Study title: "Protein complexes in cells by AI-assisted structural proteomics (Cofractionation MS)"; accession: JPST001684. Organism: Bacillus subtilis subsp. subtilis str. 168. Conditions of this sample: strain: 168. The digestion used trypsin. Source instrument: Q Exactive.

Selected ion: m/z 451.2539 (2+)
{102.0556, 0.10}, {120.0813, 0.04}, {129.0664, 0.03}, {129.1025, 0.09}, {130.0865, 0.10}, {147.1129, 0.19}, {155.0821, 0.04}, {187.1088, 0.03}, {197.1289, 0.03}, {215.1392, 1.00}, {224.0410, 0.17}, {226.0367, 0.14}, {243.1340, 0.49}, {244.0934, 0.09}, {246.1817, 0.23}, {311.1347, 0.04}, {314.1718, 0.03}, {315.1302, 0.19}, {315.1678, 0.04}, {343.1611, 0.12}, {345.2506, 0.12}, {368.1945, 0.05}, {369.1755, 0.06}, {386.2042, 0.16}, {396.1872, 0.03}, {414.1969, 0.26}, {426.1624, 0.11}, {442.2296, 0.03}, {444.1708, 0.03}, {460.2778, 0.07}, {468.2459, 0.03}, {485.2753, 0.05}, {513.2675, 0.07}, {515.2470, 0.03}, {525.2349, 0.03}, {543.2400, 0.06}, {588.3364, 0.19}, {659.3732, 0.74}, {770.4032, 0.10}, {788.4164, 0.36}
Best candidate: IEAGADVVK
Confidence: 99%
Formula: C39H68N10O14 | Share of listed intensity explained: 74% | Source protein: Inosine-5'-monophosphate dehydrogenase (guaB, P21879) | Position in protein: 291-299 | Species: Bacillus subtilis | Observed mass: 900.493 Da | Specificity: one end was not made by the enzyme | Residues whose order the peaks leave open: G4-A5
Assignments: 147.1129 = y1, 246.1817 = y2, 345.2506 = y3, 460.2778 = y4, 588.3364 = y6, 659.3732 = y7, 788.4164 = y8, 243.1340 = b2, 314.1718 = b3, 442.2296 = b5, 129.1025 = y1-H2O, 130.0865 = y1-NH3, 770.4032 = y8-H2O, 215.1392 = a2, 129.0664 = internal AG, 244.0934 = internal GAD, 315.1302 = internal AGAD, 343.1611 = internal GADV, 102.0556 = imm E